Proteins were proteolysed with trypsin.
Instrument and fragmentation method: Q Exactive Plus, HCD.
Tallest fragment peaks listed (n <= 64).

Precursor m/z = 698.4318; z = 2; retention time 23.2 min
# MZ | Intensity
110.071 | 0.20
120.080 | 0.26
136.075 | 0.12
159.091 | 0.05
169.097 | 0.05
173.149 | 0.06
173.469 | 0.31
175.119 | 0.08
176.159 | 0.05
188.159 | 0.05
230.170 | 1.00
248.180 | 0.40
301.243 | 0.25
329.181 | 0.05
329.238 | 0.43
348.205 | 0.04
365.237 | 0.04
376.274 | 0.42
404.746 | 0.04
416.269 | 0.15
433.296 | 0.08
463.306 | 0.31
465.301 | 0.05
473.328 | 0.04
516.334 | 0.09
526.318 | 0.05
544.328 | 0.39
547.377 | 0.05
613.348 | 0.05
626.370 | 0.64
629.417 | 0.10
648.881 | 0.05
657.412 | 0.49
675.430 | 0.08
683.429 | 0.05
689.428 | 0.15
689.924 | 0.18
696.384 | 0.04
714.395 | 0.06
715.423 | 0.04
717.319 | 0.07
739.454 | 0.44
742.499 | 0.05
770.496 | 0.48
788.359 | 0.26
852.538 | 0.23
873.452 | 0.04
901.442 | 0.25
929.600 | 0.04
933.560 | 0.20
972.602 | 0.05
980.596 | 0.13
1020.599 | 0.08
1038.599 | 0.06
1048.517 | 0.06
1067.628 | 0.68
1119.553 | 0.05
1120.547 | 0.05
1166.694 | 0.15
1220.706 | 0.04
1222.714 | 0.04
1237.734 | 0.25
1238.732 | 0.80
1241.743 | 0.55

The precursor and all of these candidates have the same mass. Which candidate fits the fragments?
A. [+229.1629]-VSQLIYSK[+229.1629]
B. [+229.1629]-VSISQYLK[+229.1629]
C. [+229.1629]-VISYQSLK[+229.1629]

It is A, [+229.1629]-VSQLIYSK[+229.1629].

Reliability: near certain
Annotation:
* 136.075 = imm(Y)
* 230.170 = whole tag
* 301.243 = a1
* 329.181 = SQL internal
* 329.238 = b1
* 376.274 = y1
* 416.269 = b2
* 463.306 = y2
* 516.334 = a3
* 526.318 = b3-H2O
* 544.328 = b3
* 626.370 = y3
* 629.417 = a4
* 657.412 = b4
* 689.428 = precursor-H2O^2
* 689.924 = precursor-NH3^2
* 739.454 = y4
* 742.499 = a5
* 770.496 = b5
* 852.538 = y5
* 933.560 = b6
* 980.596 = y6
* 1020.599 = b7
* 1067.628 = y7